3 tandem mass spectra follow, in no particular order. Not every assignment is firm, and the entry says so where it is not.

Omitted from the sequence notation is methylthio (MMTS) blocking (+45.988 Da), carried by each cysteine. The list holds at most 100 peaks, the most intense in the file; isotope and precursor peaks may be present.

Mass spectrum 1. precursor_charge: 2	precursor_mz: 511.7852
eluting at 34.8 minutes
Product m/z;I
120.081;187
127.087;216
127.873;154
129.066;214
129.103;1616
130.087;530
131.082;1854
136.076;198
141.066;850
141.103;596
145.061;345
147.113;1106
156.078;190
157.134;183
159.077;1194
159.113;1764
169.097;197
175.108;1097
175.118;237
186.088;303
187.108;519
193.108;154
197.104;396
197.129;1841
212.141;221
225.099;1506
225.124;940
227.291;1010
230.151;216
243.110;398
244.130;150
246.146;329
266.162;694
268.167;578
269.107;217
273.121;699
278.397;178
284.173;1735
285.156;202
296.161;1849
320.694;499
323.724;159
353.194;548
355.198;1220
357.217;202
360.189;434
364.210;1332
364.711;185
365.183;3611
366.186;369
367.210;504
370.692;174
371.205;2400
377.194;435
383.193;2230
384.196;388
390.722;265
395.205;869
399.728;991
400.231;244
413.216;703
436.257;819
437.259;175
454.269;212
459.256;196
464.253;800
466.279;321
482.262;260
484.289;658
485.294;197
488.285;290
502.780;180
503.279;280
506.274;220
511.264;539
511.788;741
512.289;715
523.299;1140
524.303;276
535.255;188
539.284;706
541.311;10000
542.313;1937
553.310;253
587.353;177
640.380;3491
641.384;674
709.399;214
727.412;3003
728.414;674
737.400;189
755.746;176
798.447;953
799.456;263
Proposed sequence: [Glu->pyro-Glu]-ELASVGISHK
Est. probability: 75%
Neutral mass: 1021.556 Da
Fragment ions: y1-H2O+ = 129.10, y1-NH3+ = 130.09, internal AS-CO = 131.08, internal AS-H2O = 141.07, y1+ = 147.11, internal AS = 159.08, internal SV-CO = 159.11, internal SV-H2O = 169.10, internal SV = 187.11, internal SH-CO = 197.10, a2+ = 197.13, internal SH = 225.10, b2+ = 225.12, internal SVG = 244.13, y2-H2O+ = 266.16, a3+ = 268.17, y2+ = 284.17, b3+ = 296.16, y6++ = 320.69, y3-H2O+ = 353.19, a4+ = 355.20, internal SVGI = 357.22, y7++ = 364.21, y7++ isotope = 364.71, b4-H2O+ = 365.18, b4-H2O+ isotope = 366.19, y3+ = 371.21, b4+ = 383.19, b4+ isotope = 384.20, y8-H2O++ = 390.72, internal GISH = 395.21, y8++ = 399.73, y8++ isotope = 400.23, a5+ = 454.27, b5-H2O+ = 464.25, y4-H2O+ = 466.28, b5+ = 482.26, y4+ = 484.29, y4+ isotope = 485.29, precursor-H2O++ = 502.78, precursor++ = 511.79, precursor++ isotope = 512.29, y5-H2O+ = 523.30, y5-H2O+ isotope = 524.30, b6+ = 539.28, y5+ = 541.31, y5+ isotope = 542.31, y6+ = 640.38, y6+ isotope = 641.38, y7-H2O+ = 709.40, y7+ = 727.41, y7+ isotope = 728.41, y8+ = 798.45, y8+ isotope = 799.46

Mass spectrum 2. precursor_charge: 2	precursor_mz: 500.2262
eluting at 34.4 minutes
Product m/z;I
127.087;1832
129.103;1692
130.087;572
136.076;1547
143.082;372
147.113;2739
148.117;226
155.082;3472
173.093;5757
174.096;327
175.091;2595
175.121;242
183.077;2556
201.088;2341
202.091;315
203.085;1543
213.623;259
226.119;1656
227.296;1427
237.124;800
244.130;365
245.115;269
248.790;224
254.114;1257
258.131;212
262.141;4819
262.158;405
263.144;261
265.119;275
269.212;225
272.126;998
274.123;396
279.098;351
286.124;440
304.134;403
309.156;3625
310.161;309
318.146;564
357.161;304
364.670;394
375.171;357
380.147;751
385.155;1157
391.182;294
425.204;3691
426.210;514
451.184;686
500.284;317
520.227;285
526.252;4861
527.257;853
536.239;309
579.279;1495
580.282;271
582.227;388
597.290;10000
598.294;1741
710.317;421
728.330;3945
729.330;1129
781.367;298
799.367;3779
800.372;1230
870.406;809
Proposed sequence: EAAMATYDK
Est. probability: 99%
Mods: none | Molecular formula: C42H66N10O16S | Neutral mass: 998.438 Da | Residues the ladder does not order: none
Fragment ions: y1-H2O+ = 129.10, y1-NH3+ = 130.09, imm Y = 136.08, internal AA = 143.08, y1+ = 147.11, y1+ isotope = 148.12, a2+ = 173.09, a2+ isotope = 174.10, internal AM-CO = 175.09, b2-H2O+ = 183.08, b2+ = 201.09, b2+ isotope = 202.09, internal AM = 203.09, internal TY-CO = 237.12, a3+ = 244.13, y2-NH3+ = 245.12, b3-H2O+ = 254.11, y2+ = 262.14, y2+ isotope = 263.14, internal TY = 265.12, b3+ = 272.13, internal AAM = 274.12, internal YD = 279.10, internal MAT-H2O = 286.12, internal MAT = 304.13, y6++ = 364.67, internal AMAT = 375.17, internal TYD = 380.15, b4-H2O+ = 385.16, y7-H2O++ = 391.18, y3+ = 425.20, y3+ isotope = 426.21, internal ATYD = 451.18, y4+ = 526.25, y4+ isotope = 527.26, y5-H2O+ = 579.28, y5-H2O+ isotope = 580.28, y5+ = 597.29, y5+ isotope = 598.29, y6-H2O+ = 710.32, y6+ = 728.33, y6+ isotope = 729.33, y7+ = 799.37, y7+ isotope = 800.37, y8+ = 870.41

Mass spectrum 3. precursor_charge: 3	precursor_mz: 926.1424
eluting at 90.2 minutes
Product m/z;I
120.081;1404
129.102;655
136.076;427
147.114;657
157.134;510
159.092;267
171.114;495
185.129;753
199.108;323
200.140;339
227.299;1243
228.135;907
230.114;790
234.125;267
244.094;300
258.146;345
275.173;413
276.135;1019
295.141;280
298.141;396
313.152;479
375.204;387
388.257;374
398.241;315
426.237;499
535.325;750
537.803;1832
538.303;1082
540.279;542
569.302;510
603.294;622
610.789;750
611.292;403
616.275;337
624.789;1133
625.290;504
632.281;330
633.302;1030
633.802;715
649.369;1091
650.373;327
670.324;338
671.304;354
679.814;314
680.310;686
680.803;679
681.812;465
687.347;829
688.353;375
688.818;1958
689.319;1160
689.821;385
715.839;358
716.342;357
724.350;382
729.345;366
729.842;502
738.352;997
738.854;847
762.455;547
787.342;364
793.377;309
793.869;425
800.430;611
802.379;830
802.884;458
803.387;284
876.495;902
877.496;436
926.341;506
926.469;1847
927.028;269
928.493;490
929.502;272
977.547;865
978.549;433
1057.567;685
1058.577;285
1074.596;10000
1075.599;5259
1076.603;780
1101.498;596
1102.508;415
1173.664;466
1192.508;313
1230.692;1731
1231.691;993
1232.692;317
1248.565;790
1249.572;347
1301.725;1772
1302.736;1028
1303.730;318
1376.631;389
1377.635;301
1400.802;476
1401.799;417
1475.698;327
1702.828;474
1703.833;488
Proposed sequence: no confident match
Neutral mass: 2775.405 Da

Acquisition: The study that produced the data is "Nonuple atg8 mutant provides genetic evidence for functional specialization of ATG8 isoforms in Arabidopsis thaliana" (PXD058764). Sample origin: Arabidopsis thaliana. Sample details: strain: Col-0; material: seedlings, 7-day-old; extract: streptavidin pull-down of biotinylated proteins, on-bead trypsin digest. The enzyme used for digestion was trypsin. Instrument: Orbitrap Exploris 480, HCD.